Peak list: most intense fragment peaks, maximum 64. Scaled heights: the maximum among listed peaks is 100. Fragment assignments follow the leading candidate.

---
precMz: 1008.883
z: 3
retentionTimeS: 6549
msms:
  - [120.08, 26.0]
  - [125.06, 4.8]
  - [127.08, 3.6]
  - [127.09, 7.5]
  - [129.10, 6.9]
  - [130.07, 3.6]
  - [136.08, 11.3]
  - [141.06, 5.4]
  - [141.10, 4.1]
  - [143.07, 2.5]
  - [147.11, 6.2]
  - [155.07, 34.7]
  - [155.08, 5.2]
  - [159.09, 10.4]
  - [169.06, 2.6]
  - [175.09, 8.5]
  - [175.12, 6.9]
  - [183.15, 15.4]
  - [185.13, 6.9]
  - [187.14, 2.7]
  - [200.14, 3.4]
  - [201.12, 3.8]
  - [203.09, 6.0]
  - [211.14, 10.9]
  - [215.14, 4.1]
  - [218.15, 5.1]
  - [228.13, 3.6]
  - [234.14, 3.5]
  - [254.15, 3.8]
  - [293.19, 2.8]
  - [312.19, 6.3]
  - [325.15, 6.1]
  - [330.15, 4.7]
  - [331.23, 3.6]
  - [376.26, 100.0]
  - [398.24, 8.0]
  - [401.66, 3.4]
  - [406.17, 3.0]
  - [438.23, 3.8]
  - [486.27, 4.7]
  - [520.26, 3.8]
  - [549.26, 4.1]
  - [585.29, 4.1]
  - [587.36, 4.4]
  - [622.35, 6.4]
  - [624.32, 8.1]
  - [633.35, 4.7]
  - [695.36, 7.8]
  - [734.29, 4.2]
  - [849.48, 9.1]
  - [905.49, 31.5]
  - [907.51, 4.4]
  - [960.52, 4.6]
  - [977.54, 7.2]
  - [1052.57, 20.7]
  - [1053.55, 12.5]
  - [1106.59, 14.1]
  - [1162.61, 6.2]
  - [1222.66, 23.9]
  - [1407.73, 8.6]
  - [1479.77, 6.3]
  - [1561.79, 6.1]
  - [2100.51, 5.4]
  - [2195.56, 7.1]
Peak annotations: y1 +K (147.11), y2 +S (234.14), y5 +GFW (624.32), y6 +A (695.36), y8 +PL (905.49), y9 +F (1052.57), y11 +GI (1222.66), y13 +NA (1407.73), b2 +AM (203.09), b10 (1162.61), y1-18 (129.10), a2 (175.09), internal PIT (312.19), internal PLAGF (486.27), F immonium (120.08), W immonium (159.09)
Plausible peptides:
1. AMPITTWTFLLASLANAGIFPLAGFWSK - 90%
Modifications: none | Monoisotopic mass: 3023.5983 Da | Matched intensity: 32% | From protein: NADH dehydrogenase subunit L (MELA_00378, A0A564ZFG0) | Taxon: Candidatus Methylomirabilis | Order taken from the database: A1-M2, P3-L10, L11-A15, N16-A17, G18-I19, P21-L22, G24-W26

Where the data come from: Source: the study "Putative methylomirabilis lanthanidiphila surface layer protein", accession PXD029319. Organism: Candidatus Methylomirabilis lanthanidiphila. Sample conditions: material: enriched S-layer patches from bioreactor enrichment culture; medium: nitrite mineral medium with methane; extract: S-layer enrichment (SDS boiling, ultracentrifugation). The protease used was trypsin. Tandem mass spectra were obtained on Q Exactive.